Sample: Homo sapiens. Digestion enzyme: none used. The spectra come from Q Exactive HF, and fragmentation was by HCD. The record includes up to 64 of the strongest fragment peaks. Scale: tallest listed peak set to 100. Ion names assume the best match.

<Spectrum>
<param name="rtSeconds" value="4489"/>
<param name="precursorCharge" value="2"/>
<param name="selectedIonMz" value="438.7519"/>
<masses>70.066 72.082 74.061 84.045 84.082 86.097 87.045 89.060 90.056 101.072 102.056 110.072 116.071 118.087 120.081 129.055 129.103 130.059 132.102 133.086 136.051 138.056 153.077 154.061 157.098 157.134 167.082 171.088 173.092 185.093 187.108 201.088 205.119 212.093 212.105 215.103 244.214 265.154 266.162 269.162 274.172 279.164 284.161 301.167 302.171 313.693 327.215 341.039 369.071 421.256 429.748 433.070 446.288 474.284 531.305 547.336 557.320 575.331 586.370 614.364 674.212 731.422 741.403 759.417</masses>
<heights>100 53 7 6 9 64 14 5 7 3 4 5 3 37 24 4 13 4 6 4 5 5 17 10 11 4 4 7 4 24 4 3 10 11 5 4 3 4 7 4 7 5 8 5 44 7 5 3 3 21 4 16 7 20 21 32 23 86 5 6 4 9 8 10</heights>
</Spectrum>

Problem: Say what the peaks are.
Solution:
70.066,imm P
575.331,b5+
86.097,imm L/I
72.082,imm V
302.171,y3+
118.087,y1+
547.336,a5+
120.081,imm F
185.093,internal-PS
557.320,b5-H2O+
474.284,b4+
157.098,internal-PS-CO
759.417,b7+
205.119,y2+
731.422,a7+
284.161,y3-H2O+
741.403,b7-H2O+
74.061,imm T
446.288,a4+
279.164,b5-H2O++
327.215,b3+
167.082,internal-PS-H2O
187.108,y2-H2O+
429.748,p-H2O++

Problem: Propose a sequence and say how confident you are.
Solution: RLGFTPSV (prob. 99%)

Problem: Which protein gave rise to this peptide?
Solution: Transformation/transcription domain-associated protein (TRRAP, Q9Y4A5), residues 1991 to 1998.

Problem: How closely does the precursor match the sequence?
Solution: Error in ppm: +3.1 (calculated m/z 438.7505).

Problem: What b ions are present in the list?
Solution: b3, b4, b5 and b7.